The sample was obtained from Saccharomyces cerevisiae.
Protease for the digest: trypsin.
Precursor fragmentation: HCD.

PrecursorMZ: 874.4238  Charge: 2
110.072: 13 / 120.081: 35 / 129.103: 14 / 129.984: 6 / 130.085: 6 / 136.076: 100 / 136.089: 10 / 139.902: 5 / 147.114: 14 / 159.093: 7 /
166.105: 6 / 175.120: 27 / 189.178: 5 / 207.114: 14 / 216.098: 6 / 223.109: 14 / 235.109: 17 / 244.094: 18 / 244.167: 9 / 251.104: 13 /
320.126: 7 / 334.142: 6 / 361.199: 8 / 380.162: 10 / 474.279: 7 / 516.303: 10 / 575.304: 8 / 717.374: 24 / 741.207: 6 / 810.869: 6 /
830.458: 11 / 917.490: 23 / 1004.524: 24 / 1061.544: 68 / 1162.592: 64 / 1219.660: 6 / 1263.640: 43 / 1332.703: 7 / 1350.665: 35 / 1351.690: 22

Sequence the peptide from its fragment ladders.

Precursor at m/z 874.4238 and 2+, hence neutral mass 1746.833 Da.

y series (read from the C-terminus; start 19.018, water plus a proton):
y1 175.120: +156.102 = R
y2 361.199: +186.079 = W
y3 474.279: +113.080 = L/I
y5 717.374: +243.095 = a gap (could be D + Q, or E + N, or G + W, in either order)
y6 830.458: +113.084 = L/I
y7 917.490: +87.032 = S
y8 1004.524: +87.034 = S
y9 1061.544: +57.020 = G
y10 1162.592: +101.048 = T
y11 1263.640: +101.048 = T
y12 1350.665: +87.025 = S
From: last y ion; to: whole peptide (MH+); difference: 397.18 = an unresolved gap

Partial sequence: {397.18}STTGSSL{243.095}LWR. Any L could be I.

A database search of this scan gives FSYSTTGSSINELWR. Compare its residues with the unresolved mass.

- FSY: calculated 397.164, observed 397.18
- NE: calculated 243.086, observed 243.095
Calculated mass 1746.821 Da; observed 1746.833 Da.

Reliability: 0.99
Peak assignments:
120.081	imm(F)
136.076	imm(Y)
159.093	imm(W)
175.120	y1
207.114	a2
216.098	int NE-CO
223.109	int SY-CO
235.109	b2
244.094	int NE
251.104	int SY
361.199	y2
380.162	b3-H2O
474.279	y3
717.374	y5
830.458	y6
917.490	y7
1004.524	y8
1061.544	y9
1162.592	y10
1263.640	y11
1350.665	y12